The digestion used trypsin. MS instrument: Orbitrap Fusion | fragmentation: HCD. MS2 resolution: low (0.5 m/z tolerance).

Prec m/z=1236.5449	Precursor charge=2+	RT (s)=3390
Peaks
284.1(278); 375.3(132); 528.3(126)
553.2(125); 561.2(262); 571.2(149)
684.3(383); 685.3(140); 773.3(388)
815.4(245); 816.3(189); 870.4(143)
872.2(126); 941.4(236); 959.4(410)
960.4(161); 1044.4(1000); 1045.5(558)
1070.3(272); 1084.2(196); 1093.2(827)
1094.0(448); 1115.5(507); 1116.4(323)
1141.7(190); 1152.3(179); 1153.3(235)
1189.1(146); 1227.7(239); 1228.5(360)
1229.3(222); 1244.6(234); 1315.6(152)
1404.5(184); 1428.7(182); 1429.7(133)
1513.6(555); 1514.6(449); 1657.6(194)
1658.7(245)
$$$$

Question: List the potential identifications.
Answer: SAEPADLMGSPTAEAPSSPDGEEAR
P(correct): 99%

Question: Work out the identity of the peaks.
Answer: 1044.4 = y10; 1093.2 = y22^2; 1045.5 = y10+i; 1513.6 = y15; 1115.5 = y11; 1514.6 = y15+i; 959.4 = b10; 773.3 = y7; 684.3 = b7; 1228.5 = b13; 1116.4 = y11+i; 561.2 = y5; 1658.7 = y17+i; 815.4 = b8; 1227.7 = p-H2O^2; 941.4 = b10-H2O; 1244.6 = y12; 1229.3 = b13+i; 1657.6 = y17; 1428.7 = b15; 960.4 = b10+i; 1315.6 = y13; 571.2 = b6; 685.3 = b7+i; 1429.7 = b15+i; 375.3 = y3; 553.2 = b6-H2O

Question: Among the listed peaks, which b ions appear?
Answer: b6, b7, b8, b10, b13 and b15.

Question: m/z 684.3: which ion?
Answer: For m/z 684.3, the assignment is b7: the first 7 residues (SAEPADL), charge 1+.

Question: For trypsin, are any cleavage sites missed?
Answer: Zero missed sites.